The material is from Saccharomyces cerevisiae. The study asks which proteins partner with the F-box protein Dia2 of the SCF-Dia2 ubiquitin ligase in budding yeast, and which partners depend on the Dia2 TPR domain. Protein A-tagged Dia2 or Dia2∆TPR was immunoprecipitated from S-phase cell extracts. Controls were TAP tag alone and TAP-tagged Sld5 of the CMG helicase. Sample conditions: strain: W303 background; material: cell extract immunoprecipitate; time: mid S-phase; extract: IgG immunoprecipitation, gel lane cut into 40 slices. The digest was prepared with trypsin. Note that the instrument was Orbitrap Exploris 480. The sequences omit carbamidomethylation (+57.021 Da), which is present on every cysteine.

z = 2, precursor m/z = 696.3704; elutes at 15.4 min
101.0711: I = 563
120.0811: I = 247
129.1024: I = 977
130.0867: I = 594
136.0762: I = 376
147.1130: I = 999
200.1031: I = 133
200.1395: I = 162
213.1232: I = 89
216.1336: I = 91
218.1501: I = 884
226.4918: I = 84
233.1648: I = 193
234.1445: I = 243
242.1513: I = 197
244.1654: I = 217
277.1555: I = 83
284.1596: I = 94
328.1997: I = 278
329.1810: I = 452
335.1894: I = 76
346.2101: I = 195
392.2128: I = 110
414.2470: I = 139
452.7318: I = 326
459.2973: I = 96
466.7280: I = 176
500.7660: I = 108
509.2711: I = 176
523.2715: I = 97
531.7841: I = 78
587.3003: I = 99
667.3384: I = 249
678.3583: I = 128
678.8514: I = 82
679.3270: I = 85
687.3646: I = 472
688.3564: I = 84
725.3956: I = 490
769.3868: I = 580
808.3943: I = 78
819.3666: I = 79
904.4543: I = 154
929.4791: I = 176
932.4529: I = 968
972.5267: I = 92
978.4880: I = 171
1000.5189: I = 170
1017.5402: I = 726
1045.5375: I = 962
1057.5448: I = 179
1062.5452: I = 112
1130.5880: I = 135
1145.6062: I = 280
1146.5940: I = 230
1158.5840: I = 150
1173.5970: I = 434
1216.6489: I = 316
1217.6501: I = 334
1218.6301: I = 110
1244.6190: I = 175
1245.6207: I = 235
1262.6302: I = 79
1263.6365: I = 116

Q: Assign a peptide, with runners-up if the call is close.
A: SGLRPVDFGAGTSK
How sure: near certain

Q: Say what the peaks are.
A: [(120.0811, "Imm-F"), (129.1024, "y1-H2O"), (130.0867, "y1-NH3"), (147.1130, "y1"), (216.1336, "y2-H2O"), (234.1445, "y2"), (335.1894, "y3"), (392.2128, "y4"), (414.2470, "b4"), (500.7660, "b10²⁺"), (667.3384, "y7"), (687.3646, "p-H2O²⁺"), (725.3956, "b7"), (929.4791, "b9"), (972.5267, "a10"), (978.4880, "y10"), (1000.5189, "b10"), (1057.5448, "b11"), (1130.5880, "a12"), (1158.5840, "b12"), (1245.6207, "b13")]

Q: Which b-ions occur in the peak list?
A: b4, b7, b9, b10, b11, b12 and b13.